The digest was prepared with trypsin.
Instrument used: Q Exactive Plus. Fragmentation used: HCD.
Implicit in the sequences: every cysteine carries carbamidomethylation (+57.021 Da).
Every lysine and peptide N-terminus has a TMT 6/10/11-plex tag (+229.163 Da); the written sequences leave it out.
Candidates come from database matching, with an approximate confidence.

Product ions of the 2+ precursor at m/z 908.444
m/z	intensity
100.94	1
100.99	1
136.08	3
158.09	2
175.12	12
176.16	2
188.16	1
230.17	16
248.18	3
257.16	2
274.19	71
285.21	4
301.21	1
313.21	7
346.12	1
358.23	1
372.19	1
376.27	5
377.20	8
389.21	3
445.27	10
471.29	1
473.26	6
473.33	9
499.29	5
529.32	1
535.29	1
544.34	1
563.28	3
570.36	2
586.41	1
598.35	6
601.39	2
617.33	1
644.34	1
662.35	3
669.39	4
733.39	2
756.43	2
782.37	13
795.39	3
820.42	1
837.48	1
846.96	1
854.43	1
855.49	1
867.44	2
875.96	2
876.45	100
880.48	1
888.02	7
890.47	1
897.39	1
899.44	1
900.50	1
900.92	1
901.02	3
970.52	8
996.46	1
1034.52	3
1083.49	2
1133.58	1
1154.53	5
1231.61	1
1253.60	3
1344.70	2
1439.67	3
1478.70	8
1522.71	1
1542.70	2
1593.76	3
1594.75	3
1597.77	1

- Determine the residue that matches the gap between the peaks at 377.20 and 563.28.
  A residue mass of 186.08, that of tryptophan (W), matches the observed gap of 186.08.

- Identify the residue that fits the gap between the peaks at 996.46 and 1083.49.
  The spacing of 87.03 matches serine (S), whose residue mass is 87.03.

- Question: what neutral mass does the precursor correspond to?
  Taking the proton mass 1.00728 off the m/z and then multiplying by 2 gives 1814.873 Da.

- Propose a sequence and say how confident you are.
  M[+15.9949]WVASVDYTEDVR (confidence 0.99)

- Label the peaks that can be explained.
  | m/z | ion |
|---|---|
| 175.12 | y1 |
| 274.19 | y2 |
| 389.21 | y3 |
| 782.37 | y6 |
| 897.39 | y7 |
| 996.46 | y8 |
| 1083.49 | y9 |
| 1154.53 | y10 |
| 1253.60 | y11 |
| 1439.67 | y12 |
| 377.20 | b1 |
| 563.28 | b2 |
| 662.35 | b3 |
| 733.39 | b4 |
| 820.42 | b5 |
| 1034.52 | b7 |
| 1542.70 | b11 |
| 158.09 | y1-NH3 |
| 257.16 | y2-NH3 |
| 372.19 | y3-NH3 |
| 499.29 | b2-CH4SO |
| 598.35 | b3-CH4SO |
| 644.34 | b3-H2O |
| 669.39 | b4-CH4SO |
| 756.43 | b5-CH4SO |
| 855.49 | b6-CH4SO |
| 970.52 | b7-CH4SO |
| 1133.58 | b8-CH4SO |
| 1478.70 | b11-CH4SO |
| 535.29 | a2 |
| 876.45 | prec-CH4SO++ |
| 899.44 | prec-H2O++ |
| 346.12 | internal-TED |
| 136.08 | imm. Y |
| 230.17 | cleaved tag |

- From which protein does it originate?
  Isoleucine--tRNA ligase (ileS, A0A6P1ZMJ1), residues 640 to 652.

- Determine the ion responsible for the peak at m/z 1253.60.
  The signal at m/z 1253.60 corresponds to y11, namely the last 11 residues (VASVDYTEDVR), charge 1+.